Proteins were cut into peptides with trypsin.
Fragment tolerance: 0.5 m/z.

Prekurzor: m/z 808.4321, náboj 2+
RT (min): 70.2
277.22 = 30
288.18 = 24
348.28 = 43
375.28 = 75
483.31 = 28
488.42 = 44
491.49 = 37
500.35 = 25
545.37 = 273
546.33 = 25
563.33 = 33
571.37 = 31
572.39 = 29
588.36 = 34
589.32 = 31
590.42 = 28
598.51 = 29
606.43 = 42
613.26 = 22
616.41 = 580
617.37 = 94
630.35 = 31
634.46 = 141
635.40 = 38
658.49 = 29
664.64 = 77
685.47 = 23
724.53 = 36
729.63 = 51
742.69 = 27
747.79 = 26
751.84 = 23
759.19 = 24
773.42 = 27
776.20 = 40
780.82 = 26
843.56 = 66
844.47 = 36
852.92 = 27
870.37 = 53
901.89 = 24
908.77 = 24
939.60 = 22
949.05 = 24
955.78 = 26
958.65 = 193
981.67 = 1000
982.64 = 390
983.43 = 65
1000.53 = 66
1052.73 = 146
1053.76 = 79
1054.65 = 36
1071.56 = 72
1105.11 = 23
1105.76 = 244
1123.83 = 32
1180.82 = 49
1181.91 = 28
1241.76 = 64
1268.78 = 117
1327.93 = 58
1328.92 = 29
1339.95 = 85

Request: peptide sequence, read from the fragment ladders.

The precursor ion at m/z 808.4321 carries charge 2+, so its neutral mass is 1614.850 Da.

We read the y series from the C-terminus, starting from water plus a proton (19.018):
y? 375.28: +356.26 = an open gap
y? 488.42: +113.14 = L/I
y? 545.37: +56.95 = G
y? 616.41: +71.04 = A
y? 729.63: +113.22 = L/I
y? 843.56: +113.93 = N
y? 958.65: +115.09 = D
y? 1105.76: +147.11 = F
y? 1268.78: +163.02 = Y
y? 1339.95: +71.17 = A
From the last y ion to the intact peptide (MH+): 275.91 = a gap consistent with E + F, or E + M(+15.99), or L/I + Y

b series, N-terminal residue first, counted from a proton (1.007):
b2 277.22: +276.21 = a gap consistent with E + F, or E + M(+15.99), or L/I + Y
b3 348.28: +71.06 = A
b5 658.49: +310.21 = a gap consistent with F + Y, or M(+15.99) + Y
b6 773.42: +114.93 = D
b8 1000.53: +227.11 = a gap consistent with A + R, or K/Q + V, or L/I + N
b9 1071.56: +71.03 = A
b11 1241.76: +170.20 = a gap consistent with A + V, or G + L/I
Difference between MH+ less water and the last b ion: 356.09 = an open gap

So far the sequence reads [276.21]AYFDNLAGL[356.26], with masses in place of the unread parts. Mass does not tell L from I, so L stands for either.

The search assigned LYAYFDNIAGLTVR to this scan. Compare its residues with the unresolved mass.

The gap of 276.21 is LY, calculated 276.147.
The gap of 356.26 is TVR, calculated 356.217.
The whole peptide comes to 1614.841 Da, against 1614.850 measured.

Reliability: probable
Assigned peaks: y6+ at 616.41, y5+ at 545.37, y10+ at 1105.76, y9+ at 958.65, y11+ at 1268.78, y6+ M+1 at 617.37, y12+ at 1339.95, y3+ at 375.28, b9+ at 1071.56, y8+ at 843.56, b8+ at 1000.53, b11+ at 1241.76, b7-NH3+ at 870.37, y7+ at 729.63, y4+ at 488.42, b3+ at 348.28, y8+ M+1 at 844.47, a5+ at 630.35, b2+ at 277.22, y6-H2O+ at 598.51, b5+ at 658.49, a4+ at 483.31, b6+ at 773.42, y5+ M+1 at 546.33